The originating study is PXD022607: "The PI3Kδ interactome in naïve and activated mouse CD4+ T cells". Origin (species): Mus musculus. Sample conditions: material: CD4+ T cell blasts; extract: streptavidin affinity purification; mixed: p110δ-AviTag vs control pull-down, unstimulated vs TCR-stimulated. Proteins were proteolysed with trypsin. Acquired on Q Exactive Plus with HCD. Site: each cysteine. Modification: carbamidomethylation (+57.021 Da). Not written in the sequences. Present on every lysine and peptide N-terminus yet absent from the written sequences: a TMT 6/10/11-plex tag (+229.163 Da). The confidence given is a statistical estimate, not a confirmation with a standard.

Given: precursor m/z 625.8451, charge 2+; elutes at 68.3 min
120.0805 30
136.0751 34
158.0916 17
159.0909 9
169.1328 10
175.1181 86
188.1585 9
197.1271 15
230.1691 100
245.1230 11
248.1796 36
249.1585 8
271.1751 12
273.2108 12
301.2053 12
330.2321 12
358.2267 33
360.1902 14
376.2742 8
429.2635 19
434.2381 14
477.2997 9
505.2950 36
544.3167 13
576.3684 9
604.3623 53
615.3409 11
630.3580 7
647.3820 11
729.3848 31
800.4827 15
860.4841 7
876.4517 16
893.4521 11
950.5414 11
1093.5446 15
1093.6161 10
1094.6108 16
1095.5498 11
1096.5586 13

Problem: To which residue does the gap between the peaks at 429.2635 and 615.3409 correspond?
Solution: Observed 186.0774, residue mass 186.0793, matched to tryptophan (W).

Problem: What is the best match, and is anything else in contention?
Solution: QAWNFLSR
Match probability: 99%

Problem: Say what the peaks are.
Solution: y1 at 175.1181, y7 at 893.4521, b1 at 358.2267, b2 at 429.2635, b3 at 615.3409, b4 at 729.3848, b5 at 876.4517, y1-NH3 at 158.0916, y2-NH3 at 245.1230, a1 at 330.2321, imm(F) at 120.0805, imm(W) at 159.0909, tag ion at 230.1691